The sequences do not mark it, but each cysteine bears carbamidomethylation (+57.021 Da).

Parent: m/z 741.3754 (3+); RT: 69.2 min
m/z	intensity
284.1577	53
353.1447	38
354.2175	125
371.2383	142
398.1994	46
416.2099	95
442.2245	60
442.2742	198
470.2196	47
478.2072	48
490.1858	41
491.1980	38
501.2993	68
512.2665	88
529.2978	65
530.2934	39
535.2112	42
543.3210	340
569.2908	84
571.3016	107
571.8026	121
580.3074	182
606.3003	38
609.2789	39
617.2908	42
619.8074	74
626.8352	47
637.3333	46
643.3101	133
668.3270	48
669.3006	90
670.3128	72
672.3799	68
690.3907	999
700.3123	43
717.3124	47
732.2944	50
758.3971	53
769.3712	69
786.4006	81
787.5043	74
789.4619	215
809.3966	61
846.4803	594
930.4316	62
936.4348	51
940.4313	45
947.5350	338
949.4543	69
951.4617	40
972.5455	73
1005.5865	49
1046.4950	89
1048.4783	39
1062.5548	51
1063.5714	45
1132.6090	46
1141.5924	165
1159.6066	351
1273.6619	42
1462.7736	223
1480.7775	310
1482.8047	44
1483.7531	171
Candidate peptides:
#1 VTTNIGEAYNPDTGVFTAPVR, 0.99
Precursor mass error: +1.3 ppm
Share of listed intensity explained: 68%
Backbone bonds with an ion: 13 of 20
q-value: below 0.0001
Stretches of unproven order: V1-N4, G6-A8, P19-R21
Labelled peaks:
284.1577	53	b3-H2O
353.1447	38	?
354.2175	125	y3-NH3
371.2383	142	y3
398.1994	46	b4-H2O
416.2099	95	b4
442.2245	60	?
442.2742	198	y4
470.2196	47	PDTGV internal
478.2072	48	?
490.1858	41	?
491.1980	38	?
501.2993	68	a5
512.2665	88	b5-NH3
529.2978	65	b5
530.2934	39	?
535.2112	42	?
543.3210	340	y5
569.2908	84	b6-NH3
571.3016	107	y11-H2O²⁺
571.8026	121	y11-NH3²⁺
580.3074	182	y11²⁺
606.3003	38	?
609.2789	39	?
617.2908	42	PDTGVF internal
619.8074	74	?
626.8352	47	?
637.3333	46	y12²⁺
643.3101	133	?
668.3270	48	?
669.3006	90	?
670.3128	72	?
672.3799	68	y6-H2O
690.3907	999	y6
700.3123	43	?
717.3124	47	?
732.2944	50	?
758.3971	53	a8
769.3712	69	b8-NH3
786.4006	81	b8
787.5043	74	?
789.4619	215	y7
809.3966	61	?
846.4803	594	y8
930.4316	62	?
936.4348	51	?
940.4313	45	?
947.5350	338	y9
949.4543	69	b9
951.4617	40	?
972.5455	73	?
1005.5865	49	?
1046.4950	89	b10-NH3
1048.4783	39	?
1062.5548	51	y10
1063.5714	45	?
1132.6090	46	?
1141.5924	165	y11-H2O
1159.6066	351	y11
1273.6619	42	y12
1462.7736	223	?
1480.7775	310	?
1482.8047	44	?
1483.7531	171	?

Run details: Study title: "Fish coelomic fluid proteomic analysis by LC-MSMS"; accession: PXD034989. Cleavage enzyme: trypsin. Source instrument: timsTOF Pro.